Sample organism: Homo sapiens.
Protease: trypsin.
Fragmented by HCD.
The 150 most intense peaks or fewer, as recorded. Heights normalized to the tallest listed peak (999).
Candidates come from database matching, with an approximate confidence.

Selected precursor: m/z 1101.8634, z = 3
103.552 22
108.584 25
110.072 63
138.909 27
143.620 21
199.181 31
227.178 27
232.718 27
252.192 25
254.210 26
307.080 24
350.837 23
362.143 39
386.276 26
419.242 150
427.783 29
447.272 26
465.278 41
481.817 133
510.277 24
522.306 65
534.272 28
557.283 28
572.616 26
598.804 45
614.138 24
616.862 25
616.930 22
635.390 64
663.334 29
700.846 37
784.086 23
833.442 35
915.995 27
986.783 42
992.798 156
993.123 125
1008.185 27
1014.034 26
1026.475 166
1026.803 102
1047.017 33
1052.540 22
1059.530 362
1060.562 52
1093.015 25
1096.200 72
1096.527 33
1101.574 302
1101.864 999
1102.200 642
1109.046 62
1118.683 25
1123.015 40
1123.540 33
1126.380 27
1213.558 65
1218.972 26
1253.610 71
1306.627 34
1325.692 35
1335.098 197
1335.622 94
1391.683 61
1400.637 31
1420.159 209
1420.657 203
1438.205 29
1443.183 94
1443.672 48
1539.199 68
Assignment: LITHGLGGEGYLNFMGNEFGHPEWLDFPR - strong, 90%
Modifications: none; Formula: C153H215N39O42S; Precursor error: +2.3 ppm; Explained intensity: 72%; Protein match: 1,4-alpha-glucan-branching enzyme (GBE1, Q04446); Protein positions: 525-553; Organism: Homo sapiens; Measured neutral mass: 3302.568 Da; Residues whose order the peaks leave open: G7-E9, G10-N13, F14-E18, P22-E23, W24-L25, F27-R29
Peak annotations:
ion	m/z
imm(H)	110.07
a2	199.18
b2	227.18
y3	419.24
b4-H2O	447.27
b4	465.28
b5	522.31
y4	534.27
y9++	598.80
b6	635.39
b13++	663.33
y11++	700.85
y6	833.44
y26+++	992.80
y26+++ M+1	993.12
y27+++	1026.48
y27+++ M+1	1026.80
y8	1059.53
precursor-NH3+++	1096.20
precursor-NH3+++ M+1	1096.53
precursor+++	1101.86
precursor+++ M+1	1102.20
b21++	1123.02
y20++	1213.56
y10	1253.61
b13	1325.69
y23++	1335.10
y25++	1420.16
y25++ M+1	1420.66
b26++	1443.18
y27++	1539.20